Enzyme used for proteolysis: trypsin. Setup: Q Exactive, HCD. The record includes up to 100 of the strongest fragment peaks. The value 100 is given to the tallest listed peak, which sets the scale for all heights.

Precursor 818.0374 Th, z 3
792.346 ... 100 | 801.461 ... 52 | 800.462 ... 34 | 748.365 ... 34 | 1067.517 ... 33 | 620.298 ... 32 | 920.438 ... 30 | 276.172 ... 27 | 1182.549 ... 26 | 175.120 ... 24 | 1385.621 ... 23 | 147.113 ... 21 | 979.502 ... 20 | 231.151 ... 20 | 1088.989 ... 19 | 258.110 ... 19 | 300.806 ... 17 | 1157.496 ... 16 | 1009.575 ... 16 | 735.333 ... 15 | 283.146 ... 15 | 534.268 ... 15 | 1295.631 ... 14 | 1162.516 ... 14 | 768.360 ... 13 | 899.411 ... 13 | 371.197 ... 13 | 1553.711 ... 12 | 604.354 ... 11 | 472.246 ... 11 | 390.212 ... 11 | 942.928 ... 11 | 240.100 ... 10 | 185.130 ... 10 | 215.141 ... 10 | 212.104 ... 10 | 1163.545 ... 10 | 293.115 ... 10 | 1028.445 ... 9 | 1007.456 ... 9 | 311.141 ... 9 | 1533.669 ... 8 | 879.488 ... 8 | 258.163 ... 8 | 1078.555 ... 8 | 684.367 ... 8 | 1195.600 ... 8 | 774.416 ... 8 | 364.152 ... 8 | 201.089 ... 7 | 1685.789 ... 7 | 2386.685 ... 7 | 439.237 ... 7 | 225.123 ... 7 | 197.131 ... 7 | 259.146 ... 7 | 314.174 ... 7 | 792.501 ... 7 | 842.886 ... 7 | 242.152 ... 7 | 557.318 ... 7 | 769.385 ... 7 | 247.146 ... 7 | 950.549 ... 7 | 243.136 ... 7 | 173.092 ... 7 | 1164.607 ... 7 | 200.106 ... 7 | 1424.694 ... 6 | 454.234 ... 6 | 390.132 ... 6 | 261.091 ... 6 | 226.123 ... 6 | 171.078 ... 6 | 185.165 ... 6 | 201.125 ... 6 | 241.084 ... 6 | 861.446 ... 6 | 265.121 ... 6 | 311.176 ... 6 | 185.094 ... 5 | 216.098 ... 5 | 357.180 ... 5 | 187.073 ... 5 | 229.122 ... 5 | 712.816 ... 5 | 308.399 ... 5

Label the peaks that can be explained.
175.120 = y1 | 390.212 = y3 | 620.298 = y5 | 735.333 = y6 | 792.346 = y7 | 920.438 = y8 | 1067.517 = y9 | 534.268 = y9++ | 1182.549 = y10 | 1295.631 = y11 | 1424.694 = y12 | 1553.711 = y13 | 842.886 = y14++ | 942.928 = y16++ | 1007.456 = y17++ | 1088.989 = y18++ | 1162.516 = y19++ | 276.172 = b2 | 439.237 = b3 | 768.360 = b6 | 899.411 = b7 | 1028.445 = b8 | 1157.496 = b9 | 1385.621 = b11 | 258.163 = b2-H2O | 259.146 = b2-NH3 | 173.092 = int. EA-CO | 201.089 = int. EA | 201.125 = int. LD-CO | 215.141 = int. EL-CO | 216.098 = int. QS | 225.123 = int. EL-H2O | 229.122 = int. LD | 240.100 = int. EQ-H2O | 243.136 = int. EL | 258.110 = int. EQ | 261.091 = int. EM | 265.121 = int. YE-CO | 283.146 = int. FY-CO | 293.115 = int. YE | 311.141 = int. FY | 364.152 = int. YEA

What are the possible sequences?
- KFYEAEMEELDFKGDTEQSR	very high, 99%

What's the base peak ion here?
The peak at m/z 792.346 is the ion y7, which here means the last 7 residues (GDTEQSR), charge 1+.

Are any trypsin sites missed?
Uncut after K1 and K13; total 2.